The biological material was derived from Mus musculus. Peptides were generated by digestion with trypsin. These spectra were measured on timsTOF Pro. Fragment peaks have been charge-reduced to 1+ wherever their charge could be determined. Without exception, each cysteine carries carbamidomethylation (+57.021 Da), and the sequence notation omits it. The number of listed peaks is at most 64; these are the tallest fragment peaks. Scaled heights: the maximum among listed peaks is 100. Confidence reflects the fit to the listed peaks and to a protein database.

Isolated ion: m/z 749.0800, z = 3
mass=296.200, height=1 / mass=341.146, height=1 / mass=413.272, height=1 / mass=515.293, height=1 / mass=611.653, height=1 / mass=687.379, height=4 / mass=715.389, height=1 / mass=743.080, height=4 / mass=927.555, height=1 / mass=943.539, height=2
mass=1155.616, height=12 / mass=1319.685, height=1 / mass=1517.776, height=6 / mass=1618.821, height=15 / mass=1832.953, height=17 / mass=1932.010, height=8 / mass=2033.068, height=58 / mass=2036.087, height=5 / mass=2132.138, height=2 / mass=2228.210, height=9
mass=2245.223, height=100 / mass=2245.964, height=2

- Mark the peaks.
    296.200 b3-H2O
  341.146 internal PDQ
  413.272 b4
  515.293 y5-H2O
  687.379 y7
  743.080 prec-H2O+++
  927.555 b8
  943.539 y9
  1155.616 y11
  1517.776 y14
  1618.821 y15
  1832.953 y16
  1932.010 y17
  2033.068 y18
  2132.138 y19
  2245.223 prec

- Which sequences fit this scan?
  1. IVTVK(+86.04)TQAYPDQKPGTSGLR, 0.90

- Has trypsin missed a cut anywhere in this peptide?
  Missed sites: 0.